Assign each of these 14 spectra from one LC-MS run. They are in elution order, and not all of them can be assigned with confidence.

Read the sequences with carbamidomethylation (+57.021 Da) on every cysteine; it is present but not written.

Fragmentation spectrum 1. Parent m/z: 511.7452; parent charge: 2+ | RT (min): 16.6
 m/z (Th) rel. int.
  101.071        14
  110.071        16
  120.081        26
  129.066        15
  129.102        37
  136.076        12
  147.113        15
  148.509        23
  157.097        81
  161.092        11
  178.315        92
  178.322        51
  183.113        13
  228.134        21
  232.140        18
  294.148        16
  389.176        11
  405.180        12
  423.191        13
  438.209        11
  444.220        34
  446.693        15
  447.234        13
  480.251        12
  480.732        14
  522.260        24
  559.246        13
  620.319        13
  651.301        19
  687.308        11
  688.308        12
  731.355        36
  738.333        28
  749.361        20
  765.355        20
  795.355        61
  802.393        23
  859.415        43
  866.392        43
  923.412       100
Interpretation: VGAGSEVEM[Oxidation]K
Confidence: 99%
Runners-up: nothing close
Modifications: oxidation on M9; Calculated monoisotopic mass: 1021.4750 Da; Precursor mass error: +0.8 ppm; Backbone bonds with an ion: 9 of 9; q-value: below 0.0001; Observed mass: 1021.476 Da
Matched peaks: [(147.113, "y1"), (294.148, "y2"), (423.191, "y3"), (522.260, "y4"), (651.301, "y5"), (738.333, "y6"), (795.355, "y7"), (866.392, "y8"), (923.412, "y9"), (157.097, "b2"), (228.134, "b3"), (405.180, "y3-18"), (731.355, "y7-64"), (389.176, "y7-18(2+)"), (802.393, "y8-64"), (859.415, "y9-64"), (129.102, "a2"), (101.071, "internal GA-28"), (129.066, "internal GA")]

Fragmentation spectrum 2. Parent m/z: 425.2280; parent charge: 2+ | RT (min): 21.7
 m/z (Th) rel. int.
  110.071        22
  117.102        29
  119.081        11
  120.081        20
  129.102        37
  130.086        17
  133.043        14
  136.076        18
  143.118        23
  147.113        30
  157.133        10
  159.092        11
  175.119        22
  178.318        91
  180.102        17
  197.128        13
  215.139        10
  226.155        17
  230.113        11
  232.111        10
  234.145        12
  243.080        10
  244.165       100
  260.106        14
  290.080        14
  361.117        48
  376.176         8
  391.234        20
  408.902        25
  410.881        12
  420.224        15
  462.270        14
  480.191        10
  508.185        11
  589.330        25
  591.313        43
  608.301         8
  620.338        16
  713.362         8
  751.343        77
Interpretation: TQSIWSK
Confidence: 90%
Runners-up: nothing close
Modifications: none; Calculated monoisotopic mass: 848.4392 Da; Precursor mass error: +2.6 ppm; Backbone bonds with an ion: 4 of 6; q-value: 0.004; Observed mass: 848.441 Da
Matched peaks: [(147.113, "y1"), (234.145, "y2"), (420.224, "y3"), (620.338, "y5"), (230.113, "b2"), (129.102, "y1-18"), (130.086, "y1-17"), (159.092, "immonium W")]
Likely co-fragmented peptide: VCEAFPK (2+, m/z 425.71): y2 244.165, b2 260.106, y3 391.234, y4 462.270, y5 591.313, y6 751.343

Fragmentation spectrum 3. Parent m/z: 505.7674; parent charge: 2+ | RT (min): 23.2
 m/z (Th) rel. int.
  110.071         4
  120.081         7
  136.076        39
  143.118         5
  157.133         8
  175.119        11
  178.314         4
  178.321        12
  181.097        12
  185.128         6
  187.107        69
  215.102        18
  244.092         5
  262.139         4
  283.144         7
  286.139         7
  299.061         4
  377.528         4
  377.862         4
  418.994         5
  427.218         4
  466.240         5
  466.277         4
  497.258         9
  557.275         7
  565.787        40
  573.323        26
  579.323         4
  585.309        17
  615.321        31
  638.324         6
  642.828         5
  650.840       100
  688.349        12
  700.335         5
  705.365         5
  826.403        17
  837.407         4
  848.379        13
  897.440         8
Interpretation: IASTTTFGGR
Confidence: 90%
Runners-up: nothing close
Modifications: none; Calculated monoisotopic mass: 1009.5193 Da; Precursor mass error: +1.0 ppm; Backbone bonds with an ion: 4 of 9; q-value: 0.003; Observed mass: 1009.520 Da
Matched peaks: [(175.119, "y1"), (638.324, "y6"), (826.403, "y8"), (897.440, "y9"), (185.128, "b2"), (157.133, "a2"), (120.081, "immonium F")]
Likely co-fragmented peptide: DVAVHREEIYQR (3+, m/z 505.60): b2 215.102, b3 286.139, y3 466.240, y4 579.323, y6 837.407

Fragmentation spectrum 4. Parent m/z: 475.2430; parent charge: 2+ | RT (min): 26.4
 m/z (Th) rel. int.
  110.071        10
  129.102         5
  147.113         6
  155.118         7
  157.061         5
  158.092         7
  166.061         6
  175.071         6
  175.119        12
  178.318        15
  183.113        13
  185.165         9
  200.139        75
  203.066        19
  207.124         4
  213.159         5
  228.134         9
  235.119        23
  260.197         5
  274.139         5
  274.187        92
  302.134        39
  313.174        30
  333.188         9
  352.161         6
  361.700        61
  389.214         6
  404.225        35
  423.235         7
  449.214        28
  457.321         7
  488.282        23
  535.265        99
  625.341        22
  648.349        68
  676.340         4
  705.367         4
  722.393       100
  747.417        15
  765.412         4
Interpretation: SDVIMATGR
Confidence: 99%
Runners-up: nothing close
Modifications: none; Calculated monoisotopic mass: 948.4699 Da; Precursor mass error: +1.7 ppm; Backbone bonds with an ion: 6 of 8; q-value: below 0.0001; Observed mass: 948.471 Da
Matched peaks: [(175.119, "y1"), (333.188, "y3"), (404.225, "y4"), (535.265, "y5"), (648.349, "y6"), (747.417, "y7"), (203.066, "b2"), (302.134, "b3"), (158.092, "y1-17"), (175.071, "a2"), (274.139, "a3")]
Likely co-fragmented peptide: NLPHVDVR (2+, m/z 475.26): b2 228.134, y2 274.187, y3 389.214, y4 488.282, y5 625.341, b6 676.340, y6 722.393

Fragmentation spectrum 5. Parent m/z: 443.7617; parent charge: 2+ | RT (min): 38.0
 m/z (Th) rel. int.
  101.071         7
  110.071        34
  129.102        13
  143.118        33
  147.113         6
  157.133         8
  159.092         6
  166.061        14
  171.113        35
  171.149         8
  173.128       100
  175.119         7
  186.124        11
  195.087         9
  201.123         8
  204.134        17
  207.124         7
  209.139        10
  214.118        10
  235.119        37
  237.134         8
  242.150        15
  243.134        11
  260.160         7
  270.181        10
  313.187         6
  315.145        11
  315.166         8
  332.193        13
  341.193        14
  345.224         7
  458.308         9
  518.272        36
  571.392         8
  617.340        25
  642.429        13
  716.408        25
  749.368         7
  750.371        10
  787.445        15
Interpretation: VAVVWQGK
Confidence: 99%
Runners-up: nothing close
Modifications: none; Calculated monoisotopic mass: 885.5072 Da; Precursor mass error: +1.8 ppm; Backbone bonds with an ion: 7 of 7; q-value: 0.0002; Observed mass: 885.509 Da
Matched peaks: [(147.113, "y1"), (204.134, "y2"), (332.193, "y3"), (518.272, "y4"), (617.340, "y5"), (716.408, "y6"), (787.445, "y7"), (171.113, "b2"), (270.181, "b3"), (129.102, "y1-18"), (186.124, "y2-18"), (315.166, "y3-17"), (143.118, "a2"), (101.071, "immonium Q"), (159.092, "immonium W")]
Likely co-fragmented peptide: NEALIAVR (2+, m/z 443.26): y1 175.119, y3 345.224, y4 458.308, y5 571.392, y6 642.429

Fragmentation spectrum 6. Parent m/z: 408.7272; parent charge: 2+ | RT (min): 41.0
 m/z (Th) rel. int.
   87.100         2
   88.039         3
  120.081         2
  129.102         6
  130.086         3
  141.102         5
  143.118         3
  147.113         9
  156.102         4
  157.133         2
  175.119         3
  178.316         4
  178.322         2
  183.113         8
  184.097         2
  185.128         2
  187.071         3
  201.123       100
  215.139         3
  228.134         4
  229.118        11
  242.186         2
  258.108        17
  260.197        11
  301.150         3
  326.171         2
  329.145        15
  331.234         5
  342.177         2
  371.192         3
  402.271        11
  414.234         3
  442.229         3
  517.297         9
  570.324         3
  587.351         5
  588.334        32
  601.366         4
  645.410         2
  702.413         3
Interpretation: DLADAAIK
Confidence: 50%
Runners-up: DLADAALK (50%)
Leucine and isoleucine cannot be told apart here.
Observed mass: 815.440 Da
Matched peaks, taking the likeliest candidate: [(147.113, "y1"), (260.197, "y2"), (331.234, "y3"), (402.271, "y4"), (517.297, "y5"), (588.334, "y6"), (229.118, "b2"), (129.102, "y1-18"), (130.086, "y1-17"), (242.186, "y2-18"), (570.324, "y6-18"), (88.039, "a1"), (201.123, "a2"), (157.133, "internal LA-28"), (185.128, "internal LA"), (187.071, "internal AD"), (258.108, "internal ADA"), (329.145, "internal ADAA"), (371.192, "internal LADA")]

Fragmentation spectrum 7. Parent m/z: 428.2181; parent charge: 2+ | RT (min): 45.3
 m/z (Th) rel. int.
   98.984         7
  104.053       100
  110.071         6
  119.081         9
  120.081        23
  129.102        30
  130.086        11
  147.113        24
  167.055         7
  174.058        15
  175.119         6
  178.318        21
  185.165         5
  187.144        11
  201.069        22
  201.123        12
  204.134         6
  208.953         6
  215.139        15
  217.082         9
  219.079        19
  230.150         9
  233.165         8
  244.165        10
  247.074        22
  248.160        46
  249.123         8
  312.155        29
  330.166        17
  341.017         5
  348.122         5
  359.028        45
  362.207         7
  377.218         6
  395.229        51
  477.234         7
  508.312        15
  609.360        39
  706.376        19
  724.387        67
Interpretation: MDTLFTK
Confidence: 99%
Runners-up: nothing close
Modifications: none; Calculated monoisotopic mass: 854.4208 Da; Precursor mass error: +1.0 ppm; Backbone bonds with an ion: 6 of 6; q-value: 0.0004; Observed mass: 854.422 Da
Matched peaks: [(147.113, "y1"), (248.160, "y2"), (395.229, "y3"), (508.312, "y4"), (609.360, "y5"), (724.387, "y6"), (247.074, "b2"), (348.122, "b3"), (129.102, "y1-18"), (130.086, "y1-17"), (230.150, "y2-18"), (377.218, "y3-18"), (706.376, "y6-18"), (219.079, "a2"), (187.144, "internal TL-28"), (215.139, "internal TL"), (217.082, "internal DT"), (249.123, "internal FT"), (312.155, "internal DTL-18"), (330.166, "internal DTL"), (362.207, "internal TLF"), (477.234, "internal DTLF"), (104.053, "immonium M"), (120.081, "immonium F")]

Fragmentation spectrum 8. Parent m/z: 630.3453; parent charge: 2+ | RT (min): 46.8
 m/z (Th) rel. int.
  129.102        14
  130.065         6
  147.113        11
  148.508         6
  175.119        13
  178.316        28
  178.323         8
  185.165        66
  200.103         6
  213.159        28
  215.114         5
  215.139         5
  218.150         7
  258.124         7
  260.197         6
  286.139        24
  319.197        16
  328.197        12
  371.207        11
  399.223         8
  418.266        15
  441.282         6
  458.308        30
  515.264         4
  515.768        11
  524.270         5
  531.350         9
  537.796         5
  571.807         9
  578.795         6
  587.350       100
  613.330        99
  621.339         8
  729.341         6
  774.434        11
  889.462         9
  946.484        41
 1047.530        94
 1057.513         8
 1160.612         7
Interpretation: VLTGDNELVTAK
Confidence: 99%
Runners-up: nothing close
Modifications: none; Calculated monoisotopic mass: 1258.6769 Da; Precursor mass error: -0.7 ppm; Backbone bonds with an ion: 10 of 11; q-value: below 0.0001; Observed mass: 1258.676 Da
Matched peaks: [(147.113, "y1"), (218.150, "y2"), (319.197, "y3"), (418.266, "y4"), (531.350, "y5"), (774.434, "y7"), (889.462, "y8"), (946.484, "y9"), (1047.530, "y10"), (524.270, "y10(2+)"), (1160.612, "y11"), (213.159, "b2"), (729.341, "b7"), (129.102, "y1-18"), (515.264, "y10-18(2+)"), (571.807, "y11-18(2+)"), (185.165, "a2"), (621.339, "precursor-18(2+)"), (215.139, "internal LT")]

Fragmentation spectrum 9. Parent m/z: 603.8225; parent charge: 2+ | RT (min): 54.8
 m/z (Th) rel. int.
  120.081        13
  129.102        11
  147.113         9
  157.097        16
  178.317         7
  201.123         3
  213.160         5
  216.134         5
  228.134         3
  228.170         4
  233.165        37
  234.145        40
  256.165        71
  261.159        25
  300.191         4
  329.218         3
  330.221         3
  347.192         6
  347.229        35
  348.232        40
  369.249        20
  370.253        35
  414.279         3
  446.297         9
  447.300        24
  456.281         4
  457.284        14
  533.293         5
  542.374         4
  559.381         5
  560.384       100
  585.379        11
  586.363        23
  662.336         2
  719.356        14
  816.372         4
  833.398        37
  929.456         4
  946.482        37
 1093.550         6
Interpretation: LFINGESVAEK
Confidence: 99%
Runners-up: nothing close
Modifications: none; Calculated monoisotopic mass: 1205.6292 Da; Precursor mass error: +1.0 ppm; Backbone bonds with an ion: 8 of 10; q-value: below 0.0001; Observed mass: 1205.630 Da
Matched peaks: [(147.113, "y1"), (347.192, "y3"), (533.293, "y5"), (662.336, "y6"), (719.356, "y7"), (833.398, "y8"), (946.482, "y9"), (1093.550, "y10"), (261.159, "b2"), (129.102, "y1-18"), (816.372, "y8-17"), (929.456, "y9-17"), (233.165, "a2"), (120.081, "immonium F")]

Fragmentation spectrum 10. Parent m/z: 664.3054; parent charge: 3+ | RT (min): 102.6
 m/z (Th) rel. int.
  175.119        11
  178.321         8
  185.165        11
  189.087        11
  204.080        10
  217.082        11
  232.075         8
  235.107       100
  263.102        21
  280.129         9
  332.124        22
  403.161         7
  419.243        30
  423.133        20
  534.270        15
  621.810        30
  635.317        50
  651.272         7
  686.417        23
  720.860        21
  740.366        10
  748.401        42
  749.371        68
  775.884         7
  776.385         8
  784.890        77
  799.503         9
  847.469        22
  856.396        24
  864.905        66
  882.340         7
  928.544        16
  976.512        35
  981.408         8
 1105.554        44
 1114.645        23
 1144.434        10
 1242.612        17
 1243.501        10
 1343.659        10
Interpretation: DFCAGPTHEEVITDLMR
Confidence: 99%
Runners-up: nothing close
Modifications: only the fixed ones; Calculated monoisotopic mass: 1989.8924 Da; Precursor mass error: +1.0 ppm; Backbone bonds with an ion: 14 of 16; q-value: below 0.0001; Observed mass: 1989.894 Da
Matched peaks: [(175.119, "y1"), (419.243, "y3"), (534.270, "y4"), (635.317, "y5"), (748.401, "y6"), (847.469, "y7"), (976.512, "y8"), (1105.554, "y9"), (1242.612, "y10"), (621.810, "y10(2+)"), (1343.659, "y11"), (720.860, "y12(2+)"), (749.371, "y13(2+)"), (784.890, "y14(2+)"), (864.905, "y15(2+)"), (263.102, "b2"), (423.133, "b3"), (1144.434, "b10"), (1243.501, "b11"), (740.366, "y13-18(2+)"), (775.884, "y14-18(2+)"), (856.396, "y15-17(2+)"), (235.107, "a2"), (189.087, "internal TD-28"), (204.080, "internal CA-28"), (217.082, "internal TD"), (232.075, "internal CA"), (776.385, "y14-18(2+) isotope")]

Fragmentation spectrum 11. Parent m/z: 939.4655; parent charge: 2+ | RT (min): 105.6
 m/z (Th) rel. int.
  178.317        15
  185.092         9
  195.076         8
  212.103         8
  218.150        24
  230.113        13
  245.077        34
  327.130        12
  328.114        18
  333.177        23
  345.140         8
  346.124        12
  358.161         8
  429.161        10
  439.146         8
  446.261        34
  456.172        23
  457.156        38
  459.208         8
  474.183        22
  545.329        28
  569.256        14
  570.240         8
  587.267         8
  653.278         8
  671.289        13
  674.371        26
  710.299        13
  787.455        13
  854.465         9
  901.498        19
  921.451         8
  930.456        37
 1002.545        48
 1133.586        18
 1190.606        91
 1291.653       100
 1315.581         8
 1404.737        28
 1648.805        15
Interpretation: QTDELTGMTNIEVLDAK
Confidence: 99%
Runners-up: nothing close
Modifications: none; Calculated monoisotopic mass: 1876.9088 Da; Precursor mass error: +4.1 ppm; Backbone bonds with an ion: 14 of 16; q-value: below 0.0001; Observed mass: 1876.916 Da
Matched peaks: [(218.150, "y2"), (333.177, "y3"), (446.261, "y4"), (545.329, "y5"), (674.371, "y6"), (787.455, "y7"), (901.498, "y8"), (1002.545, "y9"), (1133.586, "y10"), (1190.606, "y11"), (1291.653, "y12"), (1404.737, "y13"), (1648.805, "y15"), (230.113, "b2"), (345.140, "b3"), (474.183, "b4"), (587.267, "b5"), (212.103, "b2-18"), (327.130, "b3-18"), (328.114, "b3-17"), (456.172, "b4-18"), (457.156, "b4-17"), (569.256, "b5-18"), (570.240, "b5-17"), (671.289, "b6-17"), (1315.581, "b12-18"), (930.456, "precursor-18(2+)"), (245.077, "internal DE"), (346.124, "internal TDE"), (358.161, "internal DEL"), (459.208, "internal TDEL")]

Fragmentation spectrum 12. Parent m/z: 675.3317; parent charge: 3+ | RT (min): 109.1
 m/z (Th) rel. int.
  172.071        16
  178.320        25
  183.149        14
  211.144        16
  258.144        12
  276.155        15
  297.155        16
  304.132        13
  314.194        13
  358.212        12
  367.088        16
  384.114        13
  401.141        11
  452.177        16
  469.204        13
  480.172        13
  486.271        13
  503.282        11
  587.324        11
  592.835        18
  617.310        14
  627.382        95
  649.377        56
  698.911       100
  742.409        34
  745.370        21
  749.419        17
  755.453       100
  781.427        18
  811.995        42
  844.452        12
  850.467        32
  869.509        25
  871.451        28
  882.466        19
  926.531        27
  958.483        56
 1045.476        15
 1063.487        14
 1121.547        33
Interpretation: ASPLFAGMQYSEDPAQIAK
Confidence: 90%
Runners-up: nothing close
Modifications: none; Calculated monoisotopic mass: 2022.9721 Da; Precursor mass error: +0.6 ppm; Backbone bonds with an ion: 6 of 18; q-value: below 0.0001; Observed mass: 2022.973 Da
Matched peaks: [(627.382, "y6"), (314.194, "y6(2+)"), (742.409, "y7"), (871.451, "y8"), (958.483, "y9"), (1121.547, "y10"), (587.324, "b6"), (297.155, "internal PAQ"), (358.212, "internal PLF"), (486.271, "internal PLFAG"), (617.310, "internal PLFAGM")]

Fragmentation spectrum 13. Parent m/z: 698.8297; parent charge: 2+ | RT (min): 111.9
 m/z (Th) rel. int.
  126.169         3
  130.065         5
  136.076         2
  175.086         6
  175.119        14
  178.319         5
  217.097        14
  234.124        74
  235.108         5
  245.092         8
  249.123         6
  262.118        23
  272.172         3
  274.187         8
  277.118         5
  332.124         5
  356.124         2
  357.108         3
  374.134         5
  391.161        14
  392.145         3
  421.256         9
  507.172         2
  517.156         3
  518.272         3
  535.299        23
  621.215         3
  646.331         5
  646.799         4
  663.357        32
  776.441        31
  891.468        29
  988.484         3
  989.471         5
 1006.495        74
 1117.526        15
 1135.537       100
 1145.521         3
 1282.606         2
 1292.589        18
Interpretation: NFEDDLQNFVR
Confidence: 99%
Runners-up: nothing close
Modifications: none; Calculated monoisotopic mass: 1395.6419 Da; Precursor mass error: +2.1 ppm; Backbone bonds with an ion: 10 of 10; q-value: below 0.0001; Observed mass: 1395.645 Da
Matched peaks: [(175.119, "y1"), (274.187, "y2"), (421.256, "y3"), (535.299, "y4"), (663.357, "y5"), (776.441, "y6"), (891.468, "y7"), (1006.495, "y8"), (1135.537, "y9"), (1282.606, "y10"), (262.118, "b2"), (391.161, "b3"), (621.215, "b5"), (518.272, "y4-17"), (646.331, "y5-17"), (988.484, "y8-18"), (989.471, "y8-17"), (1117.526, "y9-18"), (245.092, "b2-17"), (374.134, "b3-17"), (234.124, "a2"), (249.123, "internal FE-28"), (277.118, "internal FE"), (392.145, "internal FED"), (507.172, "internal FEDD")]

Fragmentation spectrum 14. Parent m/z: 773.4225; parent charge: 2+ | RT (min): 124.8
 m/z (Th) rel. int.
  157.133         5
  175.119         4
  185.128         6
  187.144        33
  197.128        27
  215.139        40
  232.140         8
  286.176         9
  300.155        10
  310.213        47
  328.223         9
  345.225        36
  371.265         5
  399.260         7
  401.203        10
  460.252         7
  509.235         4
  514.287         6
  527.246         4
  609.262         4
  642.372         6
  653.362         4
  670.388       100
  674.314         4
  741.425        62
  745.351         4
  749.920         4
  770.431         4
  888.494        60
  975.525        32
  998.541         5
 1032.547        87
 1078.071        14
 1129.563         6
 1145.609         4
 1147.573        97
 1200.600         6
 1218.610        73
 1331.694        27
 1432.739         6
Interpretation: ITLADGSFAPLDLGR
Confidence: 90%
Runners-up: nothing close
Modifications: none; Calculated monoisotopic mass: 1544.8199 Da; Precursor mass error: +6.8 ppm; Backbone bonds with an ion: 13 of 14; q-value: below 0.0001; Observed mass: 1544.830 Da
Matched peaks: [(175.119, "y1"), (232.140, "y2"), (345.225, "y3"), (460.252, "y4"), (670.388, "y6"), (741.425, "y7"), (888.494, "y8"), (975.525, "y9"), (1032.547, "y10"), (1147.573, "y11"), (1218.610, "y12"), (1331.694, "y13"), (1432.739, "y14"), (215.139, "b2"), (328.223, "b3"), (399.260, "b4"), (514.287, "b5"), (653.362, "y6-17"), (1129.563, "y11-18"), (1200.600, "y12-18"), (197.128, "b2-18"), (310.213, "b3-18"), (187.144, "a2"), (371.265, "a4"), (157.133, "internal LA-28"), (185.128, "internal LA"), (286.176, "internal TLA"), (300.155, "internal LAD"), (401.203, "internal TLAD")]

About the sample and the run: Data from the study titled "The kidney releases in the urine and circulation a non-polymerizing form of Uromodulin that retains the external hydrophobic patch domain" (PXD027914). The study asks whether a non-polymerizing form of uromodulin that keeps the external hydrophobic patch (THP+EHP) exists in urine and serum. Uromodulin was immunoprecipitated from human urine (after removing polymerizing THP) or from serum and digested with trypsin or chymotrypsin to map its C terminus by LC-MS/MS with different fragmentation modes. The sample: organism: Homo sapiens; method: Orbitrap Fusion Lumos, trypsin digest, EThcD. The peptides result from digestion with trypsin. Precursors were fragmented using HCD.